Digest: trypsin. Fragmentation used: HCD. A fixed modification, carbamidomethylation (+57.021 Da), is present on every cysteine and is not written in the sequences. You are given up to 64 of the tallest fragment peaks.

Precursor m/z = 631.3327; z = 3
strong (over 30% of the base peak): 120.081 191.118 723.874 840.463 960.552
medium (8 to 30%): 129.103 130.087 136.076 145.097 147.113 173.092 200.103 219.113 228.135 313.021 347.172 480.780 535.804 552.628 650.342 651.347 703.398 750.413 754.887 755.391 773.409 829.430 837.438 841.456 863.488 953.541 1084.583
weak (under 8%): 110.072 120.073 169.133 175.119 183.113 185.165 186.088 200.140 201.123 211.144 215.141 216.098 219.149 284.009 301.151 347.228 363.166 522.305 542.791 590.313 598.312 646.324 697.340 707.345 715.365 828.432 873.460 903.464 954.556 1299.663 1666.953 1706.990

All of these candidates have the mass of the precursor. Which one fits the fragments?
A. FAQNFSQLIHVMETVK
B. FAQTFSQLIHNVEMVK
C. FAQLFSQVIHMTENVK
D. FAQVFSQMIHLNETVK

Chosen: D (FAQVFSQMIHLNETVK).

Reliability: confident
Ions assigned: immonium F (120.081), a2+ (191.118), y12++ (723.874), y7+ (840.463), b2+ (219.113), y13++ (773.409), y11++ (650.342), b3+ (347.172), y1+ (147.113), y1-H2O+ (129.103), int. AQ (200.103), y14++ (837.438), y6+ (703.398), y9+ (1084.583), y8+ (953.541), y1-NH3+ (130.087), int. QV (228.135), int. QV-CO (200.140), y14-H2O++ (828.432), y12-NH3++ (715.365), y5+ (590.313), y10-NH3++ (598.312), int. TV-H2O (183.113), int. TV (201.123), y9++ (542.791), y11+ (1299.663), int. SQ (216.098), int. FSQ (363.166), immonium H (110.072), y3+ (347.228)